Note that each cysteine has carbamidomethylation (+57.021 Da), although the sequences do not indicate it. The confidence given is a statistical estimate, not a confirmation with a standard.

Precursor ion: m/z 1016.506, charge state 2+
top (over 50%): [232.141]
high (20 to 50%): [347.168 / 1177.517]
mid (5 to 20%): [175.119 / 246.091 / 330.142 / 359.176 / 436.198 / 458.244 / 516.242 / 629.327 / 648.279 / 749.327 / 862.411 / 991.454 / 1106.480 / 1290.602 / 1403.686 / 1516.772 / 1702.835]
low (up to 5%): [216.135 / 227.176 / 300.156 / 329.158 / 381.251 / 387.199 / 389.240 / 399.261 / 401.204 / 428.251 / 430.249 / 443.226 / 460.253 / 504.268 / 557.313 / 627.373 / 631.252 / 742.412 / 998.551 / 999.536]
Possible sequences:
- NSKGEILLADEITPDTCR, probability 99%
Formula: C84H142N24O32S
Theoretical neutral mass: 2030.9943 Da
Share of listed intensity explained: 48%
Explained peaks: 175.119 = y1, 216.135 = SK internal, 227.176 = IL internal, 300.156 = GEI internal, 387.199 = b4, 428.251 = KGEI internal, 436.198 = y3, 516.242 = b5, 629.327 = b6, 631.252 = y5-NH3, 648.279 = y5, 742.412 = b7, 749.327 = y6, 862.411 = y7, 991.454 = y8, 1106.480 = y9, 1177.517 = y10, 1290.602 = y11, 1403.686 = y12, 1516.772 = y13, 1702.835 = y15

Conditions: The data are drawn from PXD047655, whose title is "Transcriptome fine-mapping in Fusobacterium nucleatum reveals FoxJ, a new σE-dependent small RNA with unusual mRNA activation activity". Source organism: Fusobacterium nucleatum subsp. nucleatum ATCC 23726. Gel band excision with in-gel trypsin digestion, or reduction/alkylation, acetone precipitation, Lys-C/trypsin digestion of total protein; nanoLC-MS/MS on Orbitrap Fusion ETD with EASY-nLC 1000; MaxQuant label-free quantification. Sample details: strain: ATCC 23726; material: cells; genome: NZ_CP028109.1. Digestion enzyme: trypsin. Mass spectrometer: Orbitrap Fusion. Fragmentation method: HCD.